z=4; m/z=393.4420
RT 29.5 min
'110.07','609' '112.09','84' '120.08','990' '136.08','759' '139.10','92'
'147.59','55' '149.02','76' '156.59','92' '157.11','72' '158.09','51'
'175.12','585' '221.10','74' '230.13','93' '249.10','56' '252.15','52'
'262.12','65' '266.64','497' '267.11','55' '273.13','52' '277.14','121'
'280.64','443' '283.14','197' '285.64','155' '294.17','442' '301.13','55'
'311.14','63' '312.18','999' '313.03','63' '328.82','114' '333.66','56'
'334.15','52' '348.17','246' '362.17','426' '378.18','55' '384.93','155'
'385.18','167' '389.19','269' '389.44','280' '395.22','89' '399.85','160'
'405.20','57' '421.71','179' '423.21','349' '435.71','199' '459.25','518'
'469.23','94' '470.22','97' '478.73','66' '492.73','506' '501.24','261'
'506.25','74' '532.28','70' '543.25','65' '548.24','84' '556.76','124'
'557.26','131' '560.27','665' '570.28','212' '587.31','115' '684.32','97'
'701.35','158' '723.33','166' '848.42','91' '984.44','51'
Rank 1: RHEHYFNQFHR 99%
Modifications: none; Calculated mass: 1569.7338 Da; Precursor error: +3.3 ppm; Matched intensity: 81%; Bond coverage: 9 of 10; Source protein: Calreticulin-3 (CALR3, Q96L12)
Annotated peaks:
175.12,y1
312.18,y2
156.59,y2^2
459.25,y3
230.13,y3^2
587.31,y4
701.35,y5
848.42,y6
506.25,y7^2
294.17,b2
147.59,b2^2
423.21,b3
560.27,b4
280.64,b4^2
723.33,b5
362.17,b5^2
435.71,b6^2
984.44,b7
492.73,b7^2
328.82,b7^3
556.76,b8^2
157.11,y1-18
158.09,y1-17
570.28,y4-17
285.64,y4-17^2
684.32,y5-17
277.14,b2-17
405.20,b3-18
548.24,b8-17^2
395.22,a3
532.28,a4
389.19,precursor-17^4
249.10,internal HE-18
262.12,internal FN
267.11,internal HE
273.13,internal HY-28
283.14,internal YF-28
301.13,internal HY
311.14,internal YF
110.07,Imm-H
112.09,Imm-R-17
120.08,Imm-F
136.08,Imm-Y
389.44,precursor-17^4 iso1
557.26,b8^2 iso1

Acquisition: Material from Homo sapiens was analysed. Fragmentation = HCD.